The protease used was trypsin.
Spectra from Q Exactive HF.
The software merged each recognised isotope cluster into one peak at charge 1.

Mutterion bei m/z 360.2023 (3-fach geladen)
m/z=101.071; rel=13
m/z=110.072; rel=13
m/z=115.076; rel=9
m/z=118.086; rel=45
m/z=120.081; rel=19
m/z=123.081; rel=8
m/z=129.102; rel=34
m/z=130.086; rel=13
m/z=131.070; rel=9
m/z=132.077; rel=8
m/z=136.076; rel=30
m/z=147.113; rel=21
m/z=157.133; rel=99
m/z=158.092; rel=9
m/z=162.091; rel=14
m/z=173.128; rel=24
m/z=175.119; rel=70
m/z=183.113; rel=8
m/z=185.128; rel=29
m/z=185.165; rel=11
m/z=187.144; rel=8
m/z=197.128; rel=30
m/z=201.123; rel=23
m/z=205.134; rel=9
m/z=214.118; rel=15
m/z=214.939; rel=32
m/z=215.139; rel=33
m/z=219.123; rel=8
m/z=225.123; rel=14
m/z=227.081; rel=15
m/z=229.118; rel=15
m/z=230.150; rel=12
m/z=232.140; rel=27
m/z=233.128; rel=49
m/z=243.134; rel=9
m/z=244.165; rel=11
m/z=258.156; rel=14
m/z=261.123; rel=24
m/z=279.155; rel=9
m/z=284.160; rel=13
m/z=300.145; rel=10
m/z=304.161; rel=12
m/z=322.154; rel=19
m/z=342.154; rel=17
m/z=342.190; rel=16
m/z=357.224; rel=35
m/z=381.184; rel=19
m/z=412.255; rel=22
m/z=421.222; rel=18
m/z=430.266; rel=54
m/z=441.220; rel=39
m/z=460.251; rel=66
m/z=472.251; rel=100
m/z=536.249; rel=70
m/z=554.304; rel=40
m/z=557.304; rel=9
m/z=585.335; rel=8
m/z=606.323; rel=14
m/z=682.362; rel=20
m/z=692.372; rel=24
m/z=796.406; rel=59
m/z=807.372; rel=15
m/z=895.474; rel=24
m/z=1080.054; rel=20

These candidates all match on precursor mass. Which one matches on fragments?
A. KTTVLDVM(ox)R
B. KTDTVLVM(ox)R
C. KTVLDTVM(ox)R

Option: A; peptide: KTTVLDVM(ox)R.

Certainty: very strong
Interpreted peaks: y1-17 (158.092), y1 (175.119), b2 (230.150), y2-64 (258.156), y2 (322.154), y3-64 (357.224), b4-18 (412.255), y3 (421.222), b4 (430.266), y4-64 (472.251), y4 (536.249), y5-64 (585.335)